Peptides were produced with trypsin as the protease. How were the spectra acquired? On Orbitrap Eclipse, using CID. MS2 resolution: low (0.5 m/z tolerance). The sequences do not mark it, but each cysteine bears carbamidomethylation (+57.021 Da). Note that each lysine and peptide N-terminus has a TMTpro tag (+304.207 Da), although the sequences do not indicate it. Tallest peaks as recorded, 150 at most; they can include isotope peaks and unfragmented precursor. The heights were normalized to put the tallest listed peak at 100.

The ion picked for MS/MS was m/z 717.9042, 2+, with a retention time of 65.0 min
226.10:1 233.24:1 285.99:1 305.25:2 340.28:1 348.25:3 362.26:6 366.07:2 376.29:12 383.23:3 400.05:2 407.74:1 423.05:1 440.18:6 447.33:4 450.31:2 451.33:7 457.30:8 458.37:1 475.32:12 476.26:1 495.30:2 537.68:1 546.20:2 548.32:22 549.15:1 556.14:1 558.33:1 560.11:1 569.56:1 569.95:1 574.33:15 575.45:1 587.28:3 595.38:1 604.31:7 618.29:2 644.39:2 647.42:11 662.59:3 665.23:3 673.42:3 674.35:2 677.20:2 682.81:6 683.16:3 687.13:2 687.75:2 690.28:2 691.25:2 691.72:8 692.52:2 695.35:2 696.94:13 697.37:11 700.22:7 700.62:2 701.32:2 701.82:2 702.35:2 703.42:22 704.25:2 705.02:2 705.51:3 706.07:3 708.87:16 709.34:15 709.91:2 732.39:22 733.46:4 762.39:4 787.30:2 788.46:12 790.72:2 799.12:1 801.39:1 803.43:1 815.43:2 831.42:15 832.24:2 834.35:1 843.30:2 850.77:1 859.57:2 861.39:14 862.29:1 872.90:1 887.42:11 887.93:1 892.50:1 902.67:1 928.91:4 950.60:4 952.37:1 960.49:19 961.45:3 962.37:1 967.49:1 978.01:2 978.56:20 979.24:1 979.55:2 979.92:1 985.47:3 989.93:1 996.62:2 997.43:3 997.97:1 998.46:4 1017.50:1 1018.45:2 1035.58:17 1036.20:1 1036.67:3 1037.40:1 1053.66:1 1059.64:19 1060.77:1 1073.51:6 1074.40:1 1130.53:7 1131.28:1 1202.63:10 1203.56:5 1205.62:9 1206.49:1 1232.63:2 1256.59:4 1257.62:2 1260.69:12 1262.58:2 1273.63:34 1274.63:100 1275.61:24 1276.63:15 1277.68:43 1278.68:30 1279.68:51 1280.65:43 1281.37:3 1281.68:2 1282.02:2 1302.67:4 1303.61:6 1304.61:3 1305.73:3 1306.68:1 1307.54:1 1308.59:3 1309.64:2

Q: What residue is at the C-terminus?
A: That is arginine (R).

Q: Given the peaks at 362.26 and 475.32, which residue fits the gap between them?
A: Spacing 113.06 -> leucine or isoleucine (L/I), residue mass 113.08.

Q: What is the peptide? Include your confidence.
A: GLVEQFGPQR
How sure: high

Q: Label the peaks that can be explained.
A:
362.26	b1
383.23	y3-17
440.18	y4-17
447.33	a2
475.32	b2
476.26	b2 iso1
574.33	b3
575.45	b3 iso1
587.28	y5-17
604.31	y5
703.42	b4
704.25	b4 iso1
708.87	precursor-18^2+
732.39	y6
733.46	y6 iso1
831.42	b5
832.24	b5 iso1
861.39	y7
862.29	y7 iso1
950.60	a6
960.49	y8
978.56	b6
1035.58	b7
1073.51	y9
1074.40	y9 iso1
1260.69	b9